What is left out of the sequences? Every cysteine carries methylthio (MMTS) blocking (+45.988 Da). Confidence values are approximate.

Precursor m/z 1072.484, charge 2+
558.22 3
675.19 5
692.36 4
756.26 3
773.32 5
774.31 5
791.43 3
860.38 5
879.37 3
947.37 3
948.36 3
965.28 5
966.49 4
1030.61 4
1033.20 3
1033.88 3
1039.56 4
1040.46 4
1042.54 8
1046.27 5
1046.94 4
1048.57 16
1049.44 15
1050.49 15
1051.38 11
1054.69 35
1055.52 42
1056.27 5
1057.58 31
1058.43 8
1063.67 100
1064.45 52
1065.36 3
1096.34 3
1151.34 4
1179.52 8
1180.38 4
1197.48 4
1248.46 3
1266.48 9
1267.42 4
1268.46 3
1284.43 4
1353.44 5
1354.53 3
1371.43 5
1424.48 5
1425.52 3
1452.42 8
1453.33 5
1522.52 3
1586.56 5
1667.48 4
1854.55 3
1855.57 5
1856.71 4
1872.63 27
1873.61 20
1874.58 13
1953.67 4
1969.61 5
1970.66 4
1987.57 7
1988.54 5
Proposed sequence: RDSQASQSSTMSSVSQQSSR
Conf.: confident
Chemical formula: C80H138N30O37S
Calculated mass: 2142.9560 Da
Bonds covered: 11 of 19
Source protein: Synapsin ATP-binding domain-containing protein (BEMITA_LOCUS1902, A0A9P0EZH1)
Residues: 117-136
Taxon: Bemisia tabaci
Labelled peaks:
| m/z | ion |
|---|---|
| 558.22 | b5 |
| 675.19 | y6-NH3 |
| 692.36 | y6 |
| 756.26 | b7-NH3 |
| 791.43 | y7 |
| 965.28 | y9 |
| 1048.57 | b10 |
| 1063.67 | precursor-H2O++ |
| 1096.34 | y10 |
| 1151.34 | a11 |
| 1197.48 | y11 |
| 1248.46 | b12-H2O |
| 1266.48 | b12 |
| 1284.43 | y12 |
| 1371.43 | y13 |
| 1424.48 | a14 |
| 1452.42 | b14 |
| 1453.33 | b14 isotope |
| 1522.52 | b15-NH3 |
| 1586.56 | y15 |
| 1667.48 | b16 |
| 1872.63 | y18 |
| 1873.61 | y18 isotope |

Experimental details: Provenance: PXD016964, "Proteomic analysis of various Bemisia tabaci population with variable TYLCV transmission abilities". The sample is from Bemisia tabaci. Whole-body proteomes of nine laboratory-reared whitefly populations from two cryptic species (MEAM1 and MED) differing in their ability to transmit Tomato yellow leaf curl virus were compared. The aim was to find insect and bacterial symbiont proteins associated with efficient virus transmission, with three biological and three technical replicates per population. Conditions of this sample: material: whole adult insects; medium: cotton seedlings. Proteolytic enzyme: trypsin. Mass spectrometer used: LTQ Orbitrap Velos. Expect fragment mass errors of up to 0.5 m/z.